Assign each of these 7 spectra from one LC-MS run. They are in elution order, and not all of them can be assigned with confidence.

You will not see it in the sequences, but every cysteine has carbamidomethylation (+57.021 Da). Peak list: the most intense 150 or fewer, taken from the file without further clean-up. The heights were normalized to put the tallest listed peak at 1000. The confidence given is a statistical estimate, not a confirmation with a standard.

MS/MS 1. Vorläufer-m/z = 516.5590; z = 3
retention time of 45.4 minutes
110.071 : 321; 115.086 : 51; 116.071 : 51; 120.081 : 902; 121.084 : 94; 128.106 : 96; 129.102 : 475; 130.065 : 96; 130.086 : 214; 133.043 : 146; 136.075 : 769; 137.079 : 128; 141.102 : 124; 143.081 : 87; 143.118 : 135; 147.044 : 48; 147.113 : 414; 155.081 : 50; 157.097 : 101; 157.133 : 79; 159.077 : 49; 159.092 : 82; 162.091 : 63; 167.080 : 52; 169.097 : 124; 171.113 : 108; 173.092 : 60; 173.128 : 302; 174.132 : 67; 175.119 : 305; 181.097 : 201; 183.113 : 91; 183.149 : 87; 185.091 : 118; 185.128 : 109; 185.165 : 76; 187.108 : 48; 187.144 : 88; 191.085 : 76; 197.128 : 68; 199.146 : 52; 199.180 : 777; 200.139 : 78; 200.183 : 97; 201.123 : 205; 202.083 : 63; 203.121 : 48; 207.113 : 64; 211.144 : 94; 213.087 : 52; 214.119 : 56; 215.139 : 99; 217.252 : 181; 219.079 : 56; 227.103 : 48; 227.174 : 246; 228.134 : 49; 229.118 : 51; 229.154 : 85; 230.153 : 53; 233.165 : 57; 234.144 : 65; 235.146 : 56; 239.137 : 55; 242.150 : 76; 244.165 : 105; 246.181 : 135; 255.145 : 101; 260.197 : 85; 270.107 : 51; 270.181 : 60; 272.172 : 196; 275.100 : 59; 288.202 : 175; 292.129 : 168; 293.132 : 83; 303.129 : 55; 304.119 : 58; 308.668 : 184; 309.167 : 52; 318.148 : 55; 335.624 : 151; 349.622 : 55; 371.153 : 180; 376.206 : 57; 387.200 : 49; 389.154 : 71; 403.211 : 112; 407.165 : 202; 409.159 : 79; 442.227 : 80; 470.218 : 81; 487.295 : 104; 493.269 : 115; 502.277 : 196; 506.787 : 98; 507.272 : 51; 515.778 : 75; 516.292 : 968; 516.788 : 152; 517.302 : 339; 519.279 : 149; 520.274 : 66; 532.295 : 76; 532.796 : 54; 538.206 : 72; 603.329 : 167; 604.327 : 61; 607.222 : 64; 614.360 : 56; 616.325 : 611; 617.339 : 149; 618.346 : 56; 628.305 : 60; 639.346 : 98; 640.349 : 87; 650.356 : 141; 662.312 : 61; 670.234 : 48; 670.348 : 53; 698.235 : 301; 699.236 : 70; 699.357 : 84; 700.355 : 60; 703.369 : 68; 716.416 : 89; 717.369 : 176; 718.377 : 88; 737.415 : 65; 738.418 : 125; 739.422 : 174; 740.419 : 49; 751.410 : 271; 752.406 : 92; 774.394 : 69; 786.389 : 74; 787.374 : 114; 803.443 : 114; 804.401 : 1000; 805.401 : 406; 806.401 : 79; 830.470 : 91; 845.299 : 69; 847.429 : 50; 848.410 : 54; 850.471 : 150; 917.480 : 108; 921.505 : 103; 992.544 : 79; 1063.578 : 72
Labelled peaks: 147.113: y1, 246.181: y2, 519.279: y5, 616.325: y6, 308.668: y6^2, 703.369: y7, 270.107: b2, 407.165: b3, 538.206: b4, 698.235: b5, 349.622: b5^2, 845.299: b6, 129.102: y1-18, 130.086: y1-17, 229.154: y2-17, 389.154: b3-18, 371.153: PGSE internal, 110.071: immonium H, 120.081: immonium F, 133.043: immonium C(cam), 121.084: immonium F M+1, 309.167: y6^2 M+1, 699.236: b5 M+1
Rank 1: [Delta:H(2)C(2)]-ENHMCFSPGSEVK
Certainty: highly likely, 85%
Modifications: an acetaldehyde adduct on the N-terminus

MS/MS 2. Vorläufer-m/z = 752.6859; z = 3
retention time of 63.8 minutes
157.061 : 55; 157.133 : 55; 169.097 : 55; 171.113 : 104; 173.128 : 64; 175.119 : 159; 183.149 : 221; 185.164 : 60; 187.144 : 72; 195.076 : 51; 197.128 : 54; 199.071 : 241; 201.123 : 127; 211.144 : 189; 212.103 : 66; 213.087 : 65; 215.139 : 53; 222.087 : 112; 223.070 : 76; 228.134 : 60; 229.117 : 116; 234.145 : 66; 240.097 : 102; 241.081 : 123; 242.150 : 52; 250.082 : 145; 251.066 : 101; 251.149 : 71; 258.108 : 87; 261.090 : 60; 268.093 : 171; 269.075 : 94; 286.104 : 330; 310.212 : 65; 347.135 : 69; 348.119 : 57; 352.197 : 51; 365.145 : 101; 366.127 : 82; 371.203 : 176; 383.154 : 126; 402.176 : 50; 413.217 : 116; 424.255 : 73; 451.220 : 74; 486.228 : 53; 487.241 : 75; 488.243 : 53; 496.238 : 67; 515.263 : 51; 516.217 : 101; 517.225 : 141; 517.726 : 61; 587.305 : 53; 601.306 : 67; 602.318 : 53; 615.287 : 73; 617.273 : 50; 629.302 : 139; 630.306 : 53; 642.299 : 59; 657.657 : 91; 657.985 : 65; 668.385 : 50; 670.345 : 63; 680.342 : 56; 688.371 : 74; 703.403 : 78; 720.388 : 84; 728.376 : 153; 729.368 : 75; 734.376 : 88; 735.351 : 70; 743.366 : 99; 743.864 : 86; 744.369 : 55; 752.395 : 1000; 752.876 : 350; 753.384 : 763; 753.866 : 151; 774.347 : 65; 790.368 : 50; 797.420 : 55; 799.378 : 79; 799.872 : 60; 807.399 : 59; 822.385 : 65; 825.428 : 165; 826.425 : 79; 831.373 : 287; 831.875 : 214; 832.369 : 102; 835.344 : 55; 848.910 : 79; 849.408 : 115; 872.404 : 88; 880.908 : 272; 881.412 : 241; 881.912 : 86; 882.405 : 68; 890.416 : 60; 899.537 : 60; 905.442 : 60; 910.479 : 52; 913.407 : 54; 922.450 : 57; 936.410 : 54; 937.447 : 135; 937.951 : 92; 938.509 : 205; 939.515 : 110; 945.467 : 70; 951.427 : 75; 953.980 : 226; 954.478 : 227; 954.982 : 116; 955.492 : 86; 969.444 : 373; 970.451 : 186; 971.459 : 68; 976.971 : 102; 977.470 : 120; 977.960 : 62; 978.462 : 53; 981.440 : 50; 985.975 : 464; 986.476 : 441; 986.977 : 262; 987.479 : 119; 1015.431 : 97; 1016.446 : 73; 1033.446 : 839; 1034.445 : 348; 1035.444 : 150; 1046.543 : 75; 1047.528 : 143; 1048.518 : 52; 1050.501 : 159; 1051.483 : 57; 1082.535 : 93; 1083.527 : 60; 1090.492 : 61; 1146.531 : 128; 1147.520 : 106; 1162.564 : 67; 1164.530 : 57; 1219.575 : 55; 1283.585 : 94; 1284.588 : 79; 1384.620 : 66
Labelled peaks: 234.145: y2, 371.203: y3, 486.228: y4, 617.273: y5, 835.344: y7, 1033.446: y9, 517.225: y9^2, 1146.531: y10, 1283.585: y11, 642.299: y11^2, 1384.620: y12, 774.347: y13^2, 831.373: y14^2, 880.908: y15^2, 937.447: y16^2, 985.975: y17^2, 657.657: y17^3, 286.104: b2, 383.154: b3, 496.238: b4, 872.404: b7, 969.444: y9-64, 1015.431: y9-18, 1082.535: y10-64, 799.378: y14-64^2, 848.910: y15-64^2, 953.980: y17-64^2, 976.971: y17-18^2, 268.093: b2-18, 269.075: b2-17, 365.145: b3-18, 366.127: b3-17, 258.108: a2, 310.212: PLV internal, 352.197: THL internal, 402.176: YTH internal, 424.255: NPLV internal, 515.263: YTHL internal, 516.217: NYTH internal, 517.726: y9^2 M+1, 657.985: y17^3 M+1, 831.875: y14^2 M+1, 832.369: y14^2 M+2, 849.408: y15-64^2 M+1, 881.412: y15^2 M+1, 881.912: y15^2 M+2, 937.951: y16^2 M+1, 954.478: y17-64^2 M+1, 954.982: y17-64^2 M+2, 955.492: y17-64^2 M+3, 970.451: y9-64 M+1, 971.459: y9-64 M+2, 977.470: y17-18^2 M+1, 986.476: y17^2 M+1, 986.977: y17^2 M+2, 987.479: y17^2 M+3, 1034.445: y9 M+1, 1035.444: y9 M+2, 1284.588: y11 M+1
Rank 1: [Acetyl]-ENPLVNYTHLPTAM[Oxidation]MDHSK
Certainty: about even, 45%
Other contenders: [Acetyl]-ENPLVNYTHLPTAMM[Oxidation]DHSK - about even, 40%

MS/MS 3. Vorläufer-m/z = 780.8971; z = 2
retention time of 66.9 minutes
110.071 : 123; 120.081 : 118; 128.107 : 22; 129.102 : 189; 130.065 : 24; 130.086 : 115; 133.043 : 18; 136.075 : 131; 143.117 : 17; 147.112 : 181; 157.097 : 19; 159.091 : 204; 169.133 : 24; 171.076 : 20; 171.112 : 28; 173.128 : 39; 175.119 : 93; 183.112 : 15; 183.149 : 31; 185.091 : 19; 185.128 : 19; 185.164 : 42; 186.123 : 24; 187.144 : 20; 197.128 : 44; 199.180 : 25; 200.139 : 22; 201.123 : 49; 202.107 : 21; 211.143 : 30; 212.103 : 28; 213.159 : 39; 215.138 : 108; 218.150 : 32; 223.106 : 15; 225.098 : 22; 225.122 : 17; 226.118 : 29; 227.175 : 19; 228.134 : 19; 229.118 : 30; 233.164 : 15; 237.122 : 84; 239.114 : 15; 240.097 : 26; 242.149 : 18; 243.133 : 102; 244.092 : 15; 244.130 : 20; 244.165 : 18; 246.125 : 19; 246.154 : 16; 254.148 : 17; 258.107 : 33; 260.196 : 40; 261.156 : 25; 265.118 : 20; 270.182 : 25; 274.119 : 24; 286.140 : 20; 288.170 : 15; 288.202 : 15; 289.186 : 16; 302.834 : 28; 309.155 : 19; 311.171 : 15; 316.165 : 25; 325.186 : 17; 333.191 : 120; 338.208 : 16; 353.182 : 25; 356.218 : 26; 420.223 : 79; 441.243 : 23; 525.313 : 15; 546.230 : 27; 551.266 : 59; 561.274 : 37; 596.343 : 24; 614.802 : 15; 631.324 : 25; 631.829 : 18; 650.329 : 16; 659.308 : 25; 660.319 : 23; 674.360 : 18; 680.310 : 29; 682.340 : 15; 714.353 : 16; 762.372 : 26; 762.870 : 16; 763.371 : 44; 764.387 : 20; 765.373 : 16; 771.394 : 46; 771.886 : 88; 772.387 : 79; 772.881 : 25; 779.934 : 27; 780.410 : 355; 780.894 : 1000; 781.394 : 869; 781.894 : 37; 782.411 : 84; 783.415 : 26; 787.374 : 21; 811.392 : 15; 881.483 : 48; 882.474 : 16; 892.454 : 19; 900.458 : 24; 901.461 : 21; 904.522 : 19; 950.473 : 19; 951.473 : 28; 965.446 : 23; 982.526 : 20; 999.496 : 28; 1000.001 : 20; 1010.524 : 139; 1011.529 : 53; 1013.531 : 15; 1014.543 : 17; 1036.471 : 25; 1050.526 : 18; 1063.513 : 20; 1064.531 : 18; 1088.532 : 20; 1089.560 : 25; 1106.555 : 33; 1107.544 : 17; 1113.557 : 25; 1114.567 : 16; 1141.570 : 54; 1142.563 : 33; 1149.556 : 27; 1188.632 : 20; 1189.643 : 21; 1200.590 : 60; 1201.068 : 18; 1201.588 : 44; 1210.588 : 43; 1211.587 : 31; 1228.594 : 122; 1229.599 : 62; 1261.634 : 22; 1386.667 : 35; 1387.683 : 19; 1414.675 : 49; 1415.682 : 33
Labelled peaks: 147.112: y1, 333.191: y2, 420.223: y3, 551.266: y4, 680.310: y5, 965.446: y8, 1036.471: y9, 1149.556: y10, 525.313: b4, 596.343: b5, 881.483: b8, 441.243: b8^2, 1010.524: b9, 1141.570: b10, 1228.594: b11, 614.802: b11^2, 1414.675: b12, 129.102: y1-18, 130.086: y1-17, 316.165: y2-17, 1210.588: b11-18, 982.526: a9, 771.886: parent-18^2, 780.894: parent^2, 240.097: AGE-18 internal, 242.149: LAG internal, 258.107: AGE internal, 286.140: GEV internal, 159.091: immonium W, 772.387: parent-18^2 M+1, 772.881: parent-18^2 M+2, 781.394: parent^2 M+1, 781.894: parent^2 M+2, 1011.529: b9 M+1, 1142.563: b10 M+1, 1211.587: b11-18 M+1, 1229.599: b11 M+1, 1415.682: b12 M+1
Rank 1: [Acetyl]-RNVLAGEVEMSWK
Certainty: more likely than not, 70%

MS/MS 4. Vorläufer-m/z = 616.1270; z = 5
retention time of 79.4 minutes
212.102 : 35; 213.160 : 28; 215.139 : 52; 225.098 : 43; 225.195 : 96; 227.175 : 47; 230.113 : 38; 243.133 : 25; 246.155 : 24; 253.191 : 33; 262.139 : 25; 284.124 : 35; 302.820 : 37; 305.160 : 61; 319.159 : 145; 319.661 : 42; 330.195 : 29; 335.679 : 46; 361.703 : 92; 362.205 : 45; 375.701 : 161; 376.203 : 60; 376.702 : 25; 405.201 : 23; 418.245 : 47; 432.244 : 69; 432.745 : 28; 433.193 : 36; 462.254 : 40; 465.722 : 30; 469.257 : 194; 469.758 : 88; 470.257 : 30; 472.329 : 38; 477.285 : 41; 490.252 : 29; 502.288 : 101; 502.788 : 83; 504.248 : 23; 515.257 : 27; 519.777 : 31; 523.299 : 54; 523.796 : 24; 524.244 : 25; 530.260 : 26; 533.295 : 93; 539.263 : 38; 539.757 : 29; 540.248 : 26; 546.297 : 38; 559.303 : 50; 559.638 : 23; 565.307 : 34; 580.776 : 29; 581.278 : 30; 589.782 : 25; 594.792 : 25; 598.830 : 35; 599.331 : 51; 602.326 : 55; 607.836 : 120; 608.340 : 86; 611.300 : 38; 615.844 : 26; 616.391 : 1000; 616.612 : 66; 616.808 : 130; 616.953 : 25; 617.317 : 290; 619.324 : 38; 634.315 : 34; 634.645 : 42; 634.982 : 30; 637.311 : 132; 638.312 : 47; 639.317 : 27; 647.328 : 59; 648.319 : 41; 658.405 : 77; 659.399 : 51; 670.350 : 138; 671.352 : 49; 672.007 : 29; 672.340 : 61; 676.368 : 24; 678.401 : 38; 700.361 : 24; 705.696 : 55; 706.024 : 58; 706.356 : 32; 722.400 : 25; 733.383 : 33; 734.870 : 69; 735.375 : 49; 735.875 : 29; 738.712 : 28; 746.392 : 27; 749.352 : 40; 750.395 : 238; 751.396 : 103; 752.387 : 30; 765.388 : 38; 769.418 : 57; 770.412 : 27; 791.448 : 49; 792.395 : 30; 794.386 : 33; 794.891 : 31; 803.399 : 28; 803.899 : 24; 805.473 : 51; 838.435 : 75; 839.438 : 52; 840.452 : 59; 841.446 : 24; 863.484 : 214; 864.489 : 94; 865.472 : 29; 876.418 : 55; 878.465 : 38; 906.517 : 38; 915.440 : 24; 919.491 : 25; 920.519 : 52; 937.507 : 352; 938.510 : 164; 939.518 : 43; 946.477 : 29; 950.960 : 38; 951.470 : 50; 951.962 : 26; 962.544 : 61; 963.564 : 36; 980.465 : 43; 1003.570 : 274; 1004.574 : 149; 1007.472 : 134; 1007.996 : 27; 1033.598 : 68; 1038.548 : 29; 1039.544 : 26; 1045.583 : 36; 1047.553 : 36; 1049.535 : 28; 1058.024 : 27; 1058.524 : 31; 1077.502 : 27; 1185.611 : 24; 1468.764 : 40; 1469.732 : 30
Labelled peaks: 262.139: y2, 462.254: y4, 533.295: y5, 670.350: y6, 335.679: y6^2, 769.418: y7, 840.452: y8, 937.507: y9, 469.257: y9^2, 1038.548: y10, 519.777: y10^2, 1185.611: y11, 734.870: y14^2, 490.252: y14^3, 803.399: y15^2, 915.440: y17^2, 950.960: y18^2, 634.315: y18^3, 672.007: y19^3, 1058.024: y20^2, 705.696: y20^3, 738.712: y21^3, 253.191: b2, 477.285: b4, 637.311: b5, 319.159: b5^2, 750.395: b6, 375.701: b6^2, 863.484: b7, 432.244: b7^2, 962.544: b8, 746.392: b20^3, 752.387: y7-17, 919.491: y9-18, 794.386: y15-18^2, 1049.535: y20-17^2, 1045.583: b9-18, 523.299: b9-18^2, 225.195: a2, 722.400: a6, 213.160: LV internal, 215.139: TL internal, 225.098: SH internal, 227.175: LL internal, 284.124: PAD internal, 433.193: ASHH internal, 319.661: b5^2 M+1, 376.203: b6^2 M+1, 376.702: b6^2 M+2, 432.745: b7^2 M+1, 469.758: y9^2 M+1, 470.257: y9^2 M+2, 523.796: b9-18^2 M+1, 634.645: y18^3 M+1, 634.982: y18^3 M+2, 638.312: b5 M+1, 639.317: b5 M+2, 671.352: y6 M+1, 672.340: y19^3 M+1, 706.024: y20^3 M+1, 706.356: y20^3 M+2, 735.375: y14^2 M+1, 735.875: y14^2 M+2, 751.396: b6 M+1, 794.891: y15-18^2 M+1, 803.899: y15^2 M+1, 864.489: b7 M+1, 938.510: y9 M+1, 939.518: y9 M+2, 951.470: y18^2 M+1, 1039.544: y10 M+1, 1058.524: y20^2 M+1
Rank 1: [Delta:H(2)C(2)]-LLSHCLLVTLASHHPADFTPAVHASLDK
Certainty: highly likely, 85%
Modifications: an acetaldehyde adduct on the N-terminus

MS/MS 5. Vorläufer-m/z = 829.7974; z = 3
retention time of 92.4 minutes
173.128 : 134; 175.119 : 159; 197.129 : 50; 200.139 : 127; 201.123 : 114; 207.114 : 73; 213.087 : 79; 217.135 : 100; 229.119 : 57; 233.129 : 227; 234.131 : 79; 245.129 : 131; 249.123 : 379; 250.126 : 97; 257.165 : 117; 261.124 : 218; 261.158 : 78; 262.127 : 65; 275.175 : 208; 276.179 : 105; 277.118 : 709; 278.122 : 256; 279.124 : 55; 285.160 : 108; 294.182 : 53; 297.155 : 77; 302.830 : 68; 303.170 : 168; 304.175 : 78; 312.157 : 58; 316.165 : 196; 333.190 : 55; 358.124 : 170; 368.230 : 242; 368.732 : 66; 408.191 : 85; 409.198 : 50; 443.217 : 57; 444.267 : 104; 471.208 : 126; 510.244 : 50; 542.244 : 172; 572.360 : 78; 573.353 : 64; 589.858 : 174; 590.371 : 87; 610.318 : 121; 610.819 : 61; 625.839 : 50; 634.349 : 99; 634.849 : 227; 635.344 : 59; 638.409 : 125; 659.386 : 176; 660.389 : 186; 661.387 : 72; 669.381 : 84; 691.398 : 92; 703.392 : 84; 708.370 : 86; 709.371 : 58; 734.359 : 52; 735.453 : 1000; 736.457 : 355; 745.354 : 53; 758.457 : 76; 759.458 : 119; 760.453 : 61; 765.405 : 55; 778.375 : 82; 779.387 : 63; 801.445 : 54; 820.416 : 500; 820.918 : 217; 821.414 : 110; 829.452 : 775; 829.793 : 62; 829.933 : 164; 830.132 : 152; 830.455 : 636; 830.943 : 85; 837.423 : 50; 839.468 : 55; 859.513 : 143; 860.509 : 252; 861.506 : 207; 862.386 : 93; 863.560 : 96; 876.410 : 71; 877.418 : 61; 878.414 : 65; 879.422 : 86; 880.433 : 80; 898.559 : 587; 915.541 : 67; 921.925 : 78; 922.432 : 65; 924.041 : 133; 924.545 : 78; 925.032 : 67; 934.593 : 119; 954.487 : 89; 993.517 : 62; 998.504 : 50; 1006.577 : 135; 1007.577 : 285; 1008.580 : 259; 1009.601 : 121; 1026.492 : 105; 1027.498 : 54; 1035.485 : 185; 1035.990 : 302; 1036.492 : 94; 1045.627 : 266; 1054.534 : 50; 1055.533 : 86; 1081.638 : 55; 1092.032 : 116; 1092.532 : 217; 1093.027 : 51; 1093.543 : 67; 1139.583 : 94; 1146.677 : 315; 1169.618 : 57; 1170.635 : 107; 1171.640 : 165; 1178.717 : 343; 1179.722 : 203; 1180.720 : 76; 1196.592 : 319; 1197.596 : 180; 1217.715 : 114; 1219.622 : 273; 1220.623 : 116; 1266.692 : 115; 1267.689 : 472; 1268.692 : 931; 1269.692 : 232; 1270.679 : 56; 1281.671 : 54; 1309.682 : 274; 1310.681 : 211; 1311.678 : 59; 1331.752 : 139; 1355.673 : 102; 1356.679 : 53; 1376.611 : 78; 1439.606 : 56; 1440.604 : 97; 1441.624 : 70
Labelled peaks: 175.119: y1, 638.409: y6, 735.453: y7, 368.230: y7^2, 863.560: y8, 934.593: y9, 1081.638: y10, 1178.717: y11, 589.858: y11^2, 924.041: y17^2, 358.124: b3, 471.208: b4, 542.244: b5, 778.375: b7, 879.422: b8, 1026.492: b9, 1139.583: b10, 1196.592: b11, 1309.682: b12, 915.541: y17-17^2, 443.217: a4, 829.793: parent^3, 294.182: PPV internal, 316.165: PFA internal, 368.732: y7^2 M+1, 736.457: y7 M+1, 830.132: parent^3 M+1, 880.433: b8 M+1, 924.545: y17^2 M+1, 1027.498: b9 M+1, 1179.722: y11 M+1, 1180.720: y11 M+2, 1197.596: b11 M+1, 1310.681: b12 M+1, 1311.678: b12 M+2
Rank 1: [Delta:H(2)C(2)]-DTDIAVHTFLGIPFAKPPVGPLR
Certainty: about even, 60%

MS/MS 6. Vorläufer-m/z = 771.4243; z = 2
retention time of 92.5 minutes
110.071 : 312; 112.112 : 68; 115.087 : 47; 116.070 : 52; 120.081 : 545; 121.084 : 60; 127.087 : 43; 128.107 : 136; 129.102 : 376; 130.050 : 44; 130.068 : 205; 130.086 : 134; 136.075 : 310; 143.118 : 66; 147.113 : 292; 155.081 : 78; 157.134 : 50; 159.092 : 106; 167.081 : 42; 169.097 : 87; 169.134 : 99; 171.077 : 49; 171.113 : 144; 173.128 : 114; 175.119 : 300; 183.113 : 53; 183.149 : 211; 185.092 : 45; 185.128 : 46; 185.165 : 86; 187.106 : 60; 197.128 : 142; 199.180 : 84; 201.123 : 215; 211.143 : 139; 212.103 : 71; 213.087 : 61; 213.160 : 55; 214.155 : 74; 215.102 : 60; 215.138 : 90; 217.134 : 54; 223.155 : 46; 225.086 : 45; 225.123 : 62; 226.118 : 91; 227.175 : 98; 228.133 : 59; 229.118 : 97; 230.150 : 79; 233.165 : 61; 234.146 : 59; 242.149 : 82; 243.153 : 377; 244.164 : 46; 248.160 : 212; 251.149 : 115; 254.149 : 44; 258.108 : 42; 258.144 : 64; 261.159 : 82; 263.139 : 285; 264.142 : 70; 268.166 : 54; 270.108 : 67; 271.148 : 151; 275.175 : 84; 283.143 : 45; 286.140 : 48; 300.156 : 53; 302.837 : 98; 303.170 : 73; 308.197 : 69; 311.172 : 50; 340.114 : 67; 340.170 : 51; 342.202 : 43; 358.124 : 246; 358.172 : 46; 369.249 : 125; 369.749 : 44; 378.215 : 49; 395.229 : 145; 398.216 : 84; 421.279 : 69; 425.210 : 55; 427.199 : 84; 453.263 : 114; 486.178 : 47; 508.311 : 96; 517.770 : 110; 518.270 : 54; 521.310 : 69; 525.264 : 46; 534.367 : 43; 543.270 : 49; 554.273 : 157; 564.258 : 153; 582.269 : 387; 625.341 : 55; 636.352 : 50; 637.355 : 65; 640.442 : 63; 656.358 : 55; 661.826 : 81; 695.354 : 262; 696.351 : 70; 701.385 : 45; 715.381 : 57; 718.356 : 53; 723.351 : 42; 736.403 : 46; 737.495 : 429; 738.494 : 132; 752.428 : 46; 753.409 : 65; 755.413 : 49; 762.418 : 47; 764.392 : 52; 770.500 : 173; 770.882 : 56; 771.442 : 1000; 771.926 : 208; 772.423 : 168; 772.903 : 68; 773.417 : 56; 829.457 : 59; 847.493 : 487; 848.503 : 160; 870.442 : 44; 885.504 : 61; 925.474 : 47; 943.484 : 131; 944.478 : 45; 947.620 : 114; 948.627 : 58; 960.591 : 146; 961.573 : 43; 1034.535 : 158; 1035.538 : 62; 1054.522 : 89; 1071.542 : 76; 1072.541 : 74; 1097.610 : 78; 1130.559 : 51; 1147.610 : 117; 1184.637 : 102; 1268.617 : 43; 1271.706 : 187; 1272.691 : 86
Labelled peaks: 147.113: y1, 248.160: y2, 395.229: y3, 508.311: y4, 637.355: y5, 847.493: y7, 1271.706: y11, 636.352: y11^2, 271.148: b2, 582.269: b5, 695.354: b6, 1034.535: b9, 517.770: b9^2, 1147.610: b10, 129.102: y1-18, 130.086: y1-17, 230.150: y2-18, 340.170: b3-18, 427.199: b4-18, 564.258: b5-18, 112.112: a1, 243.153: a2, 554.273: a5, 762.418: parent-18^2, 701.385: PIELFT internal, 110.071: immonium H, 120.081: immonium F, 121.084: immonium F M+1, 518.270: b9^2 M+1, 696.351: b6 M+1, 848.503: y7 M+1, 1035.538: b9 M+1
Rank 1: [Delta:H(2)C(2)]-IMSSHLPIELFTK
Certainty: highly likely, 85%
Modifications: an acetaldehyde adduct on the N-terminus

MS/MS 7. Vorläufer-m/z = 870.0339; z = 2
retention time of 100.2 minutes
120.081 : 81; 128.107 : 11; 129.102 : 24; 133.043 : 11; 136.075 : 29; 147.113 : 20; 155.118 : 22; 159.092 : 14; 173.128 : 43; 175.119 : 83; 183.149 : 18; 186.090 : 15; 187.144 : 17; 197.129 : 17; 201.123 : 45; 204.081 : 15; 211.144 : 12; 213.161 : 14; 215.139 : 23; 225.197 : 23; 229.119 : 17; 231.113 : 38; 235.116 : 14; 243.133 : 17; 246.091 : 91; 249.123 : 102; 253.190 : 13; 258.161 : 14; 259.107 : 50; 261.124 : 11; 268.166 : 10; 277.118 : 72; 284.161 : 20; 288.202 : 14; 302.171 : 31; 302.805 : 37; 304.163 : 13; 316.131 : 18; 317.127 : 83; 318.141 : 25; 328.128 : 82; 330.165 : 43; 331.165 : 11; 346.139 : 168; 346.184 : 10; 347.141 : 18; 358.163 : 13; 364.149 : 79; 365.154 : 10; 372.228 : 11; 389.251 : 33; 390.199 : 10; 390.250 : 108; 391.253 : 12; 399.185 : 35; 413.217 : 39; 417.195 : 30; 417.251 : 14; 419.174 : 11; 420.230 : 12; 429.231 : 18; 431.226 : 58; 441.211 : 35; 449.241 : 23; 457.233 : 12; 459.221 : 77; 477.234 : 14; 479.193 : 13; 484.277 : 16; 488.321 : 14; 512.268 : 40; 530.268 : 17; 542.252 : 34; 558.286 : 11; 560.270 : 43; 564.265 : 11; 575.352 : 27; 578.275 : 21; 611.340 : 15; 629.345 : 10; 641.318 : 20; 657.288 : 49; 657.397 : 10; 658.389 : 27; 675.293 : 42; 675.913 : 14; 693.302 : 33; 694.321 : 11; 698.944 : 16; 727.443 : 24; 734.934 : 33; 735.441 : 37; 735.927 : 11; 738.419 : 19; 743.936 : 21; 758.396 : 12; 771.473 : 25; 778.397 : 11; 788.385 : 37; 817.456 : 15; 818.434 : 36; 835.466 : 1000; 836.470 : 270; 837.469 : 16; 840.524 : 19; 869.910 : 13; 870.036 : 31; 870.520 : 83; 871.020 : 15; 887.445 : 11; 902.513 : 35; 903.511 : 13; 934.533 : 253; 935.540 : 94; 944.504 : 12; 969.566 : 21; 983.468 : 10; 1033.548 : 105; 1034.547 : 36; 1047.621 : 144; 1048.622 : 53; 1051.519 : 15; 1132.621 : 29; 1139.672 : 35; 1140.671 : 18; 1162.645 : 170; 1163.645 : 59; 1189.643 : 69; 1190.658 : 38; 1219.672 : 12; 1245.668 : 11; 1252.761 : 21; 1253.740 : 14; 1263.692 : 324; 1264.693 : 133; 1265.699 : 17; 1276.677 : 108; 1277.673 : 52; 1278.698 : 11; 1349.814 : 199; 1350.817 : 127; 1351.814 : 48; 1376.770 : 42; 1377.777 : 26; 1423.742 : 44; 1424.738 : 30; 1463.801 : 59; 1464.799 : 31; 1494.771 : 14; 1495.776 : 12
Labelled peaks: 175.119: y1, 288.202: y2, 389.251: y3, 727.443: y6, 840.524: y7, 969.566: y8, 1139.672: y10, 1252.761: y11, 1349.814: y12, 743.936: y13^2, 253.190: b2, 390.250: b3, 657.397: b6, 675.913: b12^2, 372.228: y3-17, 734.934: y13-18^2, 225.197: a2, 870.036: parent^2, 391.253: b3 M+1, 735.441: y13-18^2 M+1, 1140.671: y10 M+1, 1350.817: y12 M+1, 1351.814: y12 M+2
Rank 1: [Delta:H(2)C(2)]-LLHPLGIELPLQTLR
Certainty: less likely, 35%

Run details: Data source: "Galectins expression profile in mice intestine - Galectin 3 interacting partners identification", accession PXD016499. The sample is from Mus musculus. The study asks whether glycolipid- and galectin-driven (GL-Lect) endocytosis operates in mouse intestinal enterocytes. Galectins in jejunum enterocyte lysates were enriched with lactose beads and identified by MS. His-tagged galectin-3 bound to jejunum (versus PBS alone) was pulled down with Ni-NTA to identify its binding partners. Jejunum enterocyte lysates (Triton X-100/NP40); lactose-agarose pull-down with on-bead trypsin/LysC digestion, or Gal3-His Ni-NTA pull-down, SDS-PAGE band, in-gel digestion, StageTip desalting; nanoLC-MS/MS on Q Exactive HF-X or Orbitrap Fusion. Sample details: strain: C57BL/6; material: jejunum enterocytes. The digestion used trypsin. How were the ions fragmented? By HCD.